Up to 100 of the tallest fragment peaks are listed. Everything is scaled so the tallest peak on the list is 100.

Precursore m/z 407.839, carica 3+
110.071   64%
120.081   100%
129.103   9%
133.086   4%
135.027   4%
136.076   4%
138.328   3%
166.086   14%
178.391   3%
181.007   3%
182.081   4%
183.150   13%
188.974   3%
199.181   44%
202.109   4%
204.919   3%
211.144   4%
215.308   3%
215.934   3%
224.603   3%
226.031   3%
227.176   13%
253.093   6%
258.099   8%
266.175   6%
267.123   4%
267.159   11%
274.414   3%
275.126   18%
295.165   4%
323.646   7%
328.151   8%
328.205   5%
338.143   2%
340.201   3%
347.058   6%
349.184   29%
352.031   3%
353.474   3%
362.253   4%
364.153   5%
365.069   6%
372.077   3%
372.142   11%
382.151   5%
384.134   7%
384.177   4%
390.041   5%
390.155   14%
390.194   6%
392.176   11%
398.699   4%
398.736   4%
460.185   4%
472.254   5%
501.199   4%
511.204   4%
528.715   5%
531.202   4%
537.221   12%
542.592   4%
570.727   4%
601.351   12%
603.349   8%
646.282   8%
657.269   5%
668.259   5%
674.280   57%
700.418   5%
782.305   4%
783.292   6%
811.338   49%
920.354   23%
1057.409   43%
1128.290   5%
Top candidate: HHDFHHMNF - 99%
Elemental formula: C55H68N18O13S | Monoisotopic mass: 1220.4934 Da | Matched intensity: 46% | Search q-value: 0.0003 | Protein match: Methylsterol monooxygenase 1 (MSMO1, Q15800) | Residues: 249-257 | Organism: Homo sapiens | Observed mass: 1220.495 Da | Residues whose order the peaks leave open: M7-N8
Marked peaks: 166.086 y1, 275.126 b2, 390.155 b3, 537.221 b4, 674.280 b5, 811.338 b6, 528.715 b8++, 531.202 y4-NH3, 668.259 y5-NH3, 372.142 b3-H2O, 646.282 a5, 253.093 internal HD, 110.071 immonium H, 120.081 immonium F

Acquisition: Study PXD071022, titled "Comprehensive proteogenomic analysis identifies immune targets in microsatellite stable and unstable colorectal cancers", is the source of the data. The sample was prepared from Homo sapiens. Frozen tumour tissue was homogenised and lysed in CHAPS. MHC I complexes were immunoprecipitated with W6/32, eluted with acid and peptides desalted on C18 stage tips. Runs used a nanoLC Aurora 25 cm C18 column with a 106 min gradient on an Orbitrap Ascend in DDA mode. A protease was not used on the sample before the peptides were measured. Spectra from Orbitrap Ascend.